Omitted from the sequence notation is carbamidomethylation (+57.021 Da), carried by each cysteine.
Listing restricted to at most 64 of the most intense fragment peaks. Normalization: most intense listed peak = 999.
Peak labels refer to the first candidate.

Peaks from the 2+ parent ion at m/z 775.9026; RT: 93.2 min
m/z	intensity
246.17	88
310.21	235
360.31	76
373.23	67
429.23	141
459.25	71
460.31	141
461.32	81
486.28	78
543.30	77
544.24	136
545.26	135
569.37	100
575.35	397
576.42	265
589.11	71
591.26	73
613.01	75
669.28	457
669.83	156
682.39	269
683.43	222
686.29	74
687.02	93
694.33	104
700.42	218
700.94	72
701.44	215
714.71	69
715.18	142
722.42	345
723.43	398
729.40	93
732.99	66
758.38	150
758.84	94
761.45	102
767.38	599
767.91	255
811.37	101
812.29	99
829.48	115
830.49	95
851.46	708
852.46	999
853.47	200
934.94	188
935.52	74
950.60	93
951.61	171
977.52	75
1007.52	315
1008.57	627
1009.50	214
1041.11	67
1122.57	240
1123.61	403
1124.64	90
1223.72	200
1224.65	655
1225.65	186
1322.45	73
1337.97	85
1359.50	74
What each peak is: 851.46: y7+, 767.38: prec-H2O++, 669.28: y12++, 575.35: y5+, 722.42: y6+, 1007.52: y9+, 682.39: b7-H2O+, 1122.57: y10+, 310.21: b3-H2O+, 700.42: b7+, 1223.72: y11+, 429.23: b4+, 460.31: y4+, 544.24: b5+, 829.48: b8+, 811.37: b8-H2O+, 950.60: y8+, 246.17: y2+
Best candidate: ITITDGVEFDTIAR
Confidence: 99%
Modifications: none
Elemental formula: C68H111N17O24
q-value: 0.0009
Measured neutral mass: 1549.791 Da
Residues the ladder does not order: I1-T2, T11-I12, A13-R14

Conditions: The material is from Prymnesium parvum. Conditions of this sample: strain: 12B1; material: lyophilized cell pellet; extract: tryptic peptides (urea/SDS lysate). Digest: trypsin. The measurements used Orbitrap Fusion as the mass spectrometer and CID for fragmentation. Low-resolution MS/MS; allow 0.5 m/z on fragment masses.